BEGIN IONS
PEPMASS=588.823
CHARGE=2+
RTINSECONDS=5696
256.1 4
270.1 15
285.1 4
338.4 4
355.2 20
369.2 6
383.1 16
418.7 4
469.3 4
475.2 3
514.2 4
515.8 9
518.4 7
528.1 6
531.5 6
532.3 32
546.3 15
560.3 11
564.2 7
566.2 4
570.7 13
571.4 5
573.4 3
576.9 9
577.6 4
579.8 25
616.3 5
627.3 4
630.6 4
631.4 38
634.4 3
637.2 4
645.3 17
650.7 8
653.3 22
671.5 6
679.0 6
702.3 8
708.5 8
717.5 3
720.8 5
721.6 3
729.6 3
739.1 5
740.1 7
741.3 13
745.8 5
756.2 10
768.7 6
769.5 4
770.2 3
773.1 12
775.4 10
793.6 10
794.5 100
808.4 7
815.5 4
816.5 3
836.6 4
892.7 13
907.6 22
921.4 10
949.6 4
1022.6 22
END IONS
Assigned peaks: y2 at 256.1, y3 at 369.2, y4 at 532.3, y5 at 631.4, y6 at 794.5, y7 at 907.6, y9++ at 560.3, b3 at 270.1, b4 at 383.1, b5 at 546.3, b6 at 645.3, b7 at 808.4, b8 at 921.4, b6-H2O at 627.3, a4 at 355.2, y8 or b9 at 1022.6, precursor-H2O++ at 579.8
Match: GPDLYVYLTK(+8.01)
Reliability: almost certain
Also possible: none in contention
Chemical formula: C50[13C]6H85N9[15N]2O16
Calculated mass: 1175.6318 Da
Explained intensity: 55%
Backbone bonds with an ion: 7 of 9
Protein match: Uncharacterized protein (NWMN_0677, A0A0H3K7H0)
Species: Staphylococcus aureus
Order not shown by the fragments: P2-D3, T9-K10

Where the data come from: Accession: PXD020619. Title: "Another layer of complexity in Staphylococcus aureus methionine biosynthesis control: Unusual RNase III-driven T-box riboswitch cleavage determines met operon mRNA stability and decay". The sample was obtained from Staphylococcus aureus subsp. aureus str. Newman. The protein sample was treated with trypsin for digestion. Ions fragmented via CID. Fragment masses are of low resolution, good to about 0.5 m/z.